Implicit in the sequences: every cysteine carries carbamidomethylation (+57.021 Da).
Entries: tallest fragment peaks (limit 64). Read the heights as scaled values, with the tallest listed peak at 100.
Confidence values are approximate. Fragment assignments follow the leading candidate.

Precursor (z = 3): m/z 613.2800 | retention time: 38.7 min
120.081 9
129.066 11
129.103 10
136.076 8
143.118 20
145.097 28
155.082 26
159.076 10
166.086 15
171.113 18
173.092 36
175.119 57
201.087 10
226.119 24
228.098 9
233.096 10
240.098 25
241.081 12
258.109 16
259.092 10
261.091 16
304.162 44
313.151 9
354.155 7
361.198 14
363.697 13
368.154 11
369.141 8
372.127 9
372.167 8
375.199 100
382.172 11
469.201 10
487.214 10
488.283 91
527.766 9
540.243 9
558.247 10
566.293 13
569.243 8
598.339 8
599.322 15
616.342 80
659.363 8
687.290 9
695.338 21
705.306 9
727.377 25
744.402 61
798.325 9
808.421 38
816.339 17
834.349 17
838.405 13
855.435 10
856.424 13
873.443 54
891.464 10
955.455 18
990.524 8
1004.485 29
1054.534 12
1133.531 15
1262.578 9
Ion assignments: [(375.20, "y3"), (488.28, "y4"), (616.34, "y5"), (744.40, "y6"), (175.12, "y1"), (873.44, "y7"), (304.16, "y2"), (173.09, "b2"), (1004.49, "y8"), (145.10, "a2"), (155.08, "b2-18"), (240.10, "internal-EQ-18"), (727.38, "y6-17"), (226.12, "b3-18"), (834.35, "b9"), (816.34, "b9-18"), (261.09, "internal-EM"), (258.11, "internal-EQ"), (1133.53, "y9"), (363.70, "y6-18^2"), (856.42, "y7-17"), (241.08, "internal-Q[Deamidated]E-18"), (259.09, "internal-Q[Deamidated]E"), (558.25, "b7-18"), (233.10, "internal-EM-28"), (855.44, "y7-18"), (201.09, "internal-AQ[Deamidated]"), (487.21, "b6-18"), (159.08, "internal-AS"), (313.15, "b4-18"), (687.29, "b8-18"), (705.31, "b8"), (1262.58, "y10")]
Match: ATASSSAQ[Deamidated]EMEQQLAER, probability 0.99
Modifications: deamidation on Q8
Error: +1.2 ppm
From protein: COP9 signalosome complex subunit 7b (COPS7B, Q9H9Q2)
Protein's organism: Homo sapiens
Observed mass: 1836.818 Da
Stretches of unproven order: A1-T2, A3-A7

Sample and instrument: The sample was sourced from Homo sapiens. The sample was digested using trypsin. The method of fragmentation was HCD.